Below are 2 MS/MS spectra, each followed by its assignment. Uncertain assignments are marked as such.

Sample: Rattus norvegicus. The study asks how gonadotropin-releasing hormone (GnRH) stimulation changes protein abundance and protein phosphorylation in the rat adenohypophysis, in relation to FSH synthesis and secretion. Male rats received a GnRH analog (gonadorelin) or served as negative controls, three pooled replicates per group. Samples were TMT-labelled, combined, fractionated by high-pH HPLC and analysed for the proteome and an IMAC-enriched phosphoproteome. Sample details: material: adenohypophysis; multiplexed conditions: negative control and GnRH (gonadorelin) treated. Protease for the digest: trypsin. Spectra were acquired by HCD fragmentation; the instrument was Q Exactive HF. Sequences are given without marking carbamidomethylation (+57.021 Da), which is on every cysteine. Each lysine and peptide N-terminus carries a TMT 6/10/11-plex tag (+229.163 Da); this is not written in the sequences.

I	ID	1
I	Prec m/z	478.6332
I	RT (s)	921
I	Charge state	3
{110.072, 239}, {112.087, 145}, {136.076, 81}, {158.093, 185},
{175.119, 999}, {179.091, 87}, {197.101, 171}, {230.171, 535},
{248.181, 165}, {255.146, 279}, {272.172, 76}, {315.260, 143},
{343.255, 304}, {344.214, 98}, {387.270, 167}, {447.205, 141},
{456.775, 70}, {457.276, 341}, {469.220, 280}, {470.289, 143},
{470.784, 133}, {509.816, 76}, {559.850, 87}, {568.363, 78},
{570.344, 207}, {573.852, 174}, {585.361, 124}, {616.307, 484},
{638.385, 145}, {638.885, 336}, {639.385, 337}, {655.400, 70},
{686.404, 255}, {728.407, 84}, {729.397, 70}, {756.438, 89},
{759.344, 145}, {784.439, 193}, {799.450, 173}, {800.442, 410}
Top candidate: KVSTSGQIR
ID confidence: medium
Competing matches: none in contention
Fragment annotation: 175.119 is y1, 387.270 is b3++, 509.816 is b6++, 573.852 is b7++, 158.093 is y1-NH3, 112.087 is imm R-NH3, 230.171 is cleaved tag

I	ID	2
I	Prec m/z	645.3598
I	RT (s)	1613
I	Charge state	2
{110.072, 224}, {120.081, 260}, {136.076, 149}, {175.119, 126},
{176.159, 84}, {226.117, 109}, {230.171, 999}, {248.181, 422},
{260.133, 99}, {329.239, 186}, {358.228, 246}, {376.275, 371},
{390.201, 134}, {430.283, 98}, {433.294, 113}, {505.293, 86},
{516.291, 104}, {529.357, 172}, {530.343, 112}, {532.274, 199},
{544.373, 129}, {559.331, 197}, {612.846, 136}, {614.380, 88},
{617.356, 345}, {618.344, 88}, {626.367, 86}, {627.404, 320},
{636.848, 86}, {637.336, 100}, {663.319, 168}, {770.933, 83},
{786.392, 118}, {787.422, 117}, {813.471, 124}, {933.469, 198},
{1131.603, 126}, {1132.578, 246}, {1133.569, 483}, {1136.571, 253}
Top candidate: CICPPGK
ID confidence: low
Competing matches: CLCPPGK (low)
Fragment annotation (first sequence): 376.275 is y1, 433.294 is y2, 530.343 is y3, 627.404 is y4, 787.422 is y5, 390.201 is b1, 663.319 is b3, 636.848 is p-NH3++, 230.171 is cleaved tag